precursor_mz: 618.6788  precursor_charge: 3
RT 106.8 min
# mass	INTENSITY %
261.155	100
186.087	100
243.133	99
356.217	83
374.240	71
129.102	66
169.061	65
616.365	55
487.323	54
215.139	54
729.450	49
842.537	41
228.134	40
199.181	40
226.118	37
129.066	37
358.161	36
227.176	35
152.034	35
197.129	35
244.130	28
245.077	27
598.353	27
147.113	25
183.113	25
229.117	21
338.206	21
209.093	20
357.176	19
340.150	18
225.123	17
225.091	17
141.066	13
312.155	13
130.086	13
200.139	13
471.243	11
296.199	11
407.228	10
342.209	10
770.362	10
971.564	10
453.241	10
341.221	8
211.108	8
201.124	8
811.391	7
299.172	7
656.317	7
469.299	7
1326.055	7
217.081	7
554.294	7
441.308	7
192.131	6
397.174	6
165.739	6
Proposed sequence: GQIDEINLEILELLNK - confident
Modified residues: none; Precursor mass error: -0.0 ppm; Matched intensity: 80%; Backbone bonds with an ion: 12 of 15; Protein: 3-phosphoshikimate 1-carboxyvinyltransferase AroA (aroA, A0A0B6ABP6); Location: 10-25; Organism: Priestia megaterium; Stretches of unproven order: G1-Q2, D4-I6
Peak assignments: 147.113 (y1), 261.155 (y2), 374.240 (y3), 487.323 (y4), 616.365 (y5), 729.450 (y6), 842.537 (y7), 971.564 (y8), 186.087 (b2), 299.172 (b3), 656.317 (b6), 770.362 (b7), 129.102 (y1-H2O), 130.086 (y1-NH3), 244.130 (y2-NH3), 598.353 (y5-H2O), 169.061 (b2-NH3), 397.174 (b4-NH3), 199.181 (IL-CO internal), 200.139 (IN-CO internal), 201.124 (ID-CO internal), 215.139 (EI-CO internal), 217.081 (DE-CO internal), 225.123 (EI-H2O internal), 227.176 (IL internal), 228.134 (IN internal), 229.117 (ID internal), 243.133 (EI internal), 245.077 (DE internal), 338.206 (LEI-H2O internal), 340.150 (IDE-H2O internal), 356.217 (LEI internal), 357.176 (QID internal), 358.161 (IDE internal), 469.299 (LEIL internal), 471.243 (IDEI internal)

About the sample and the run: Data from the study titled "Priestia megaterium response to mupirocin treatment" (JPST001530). Organism of origin: Priestia megaterium NBRC 15308 = ATCC 14581. Sample conditions: strain: NBRC 15308 (ATCC 14581). enzyme=trypsin. Instrument = Q Exactive.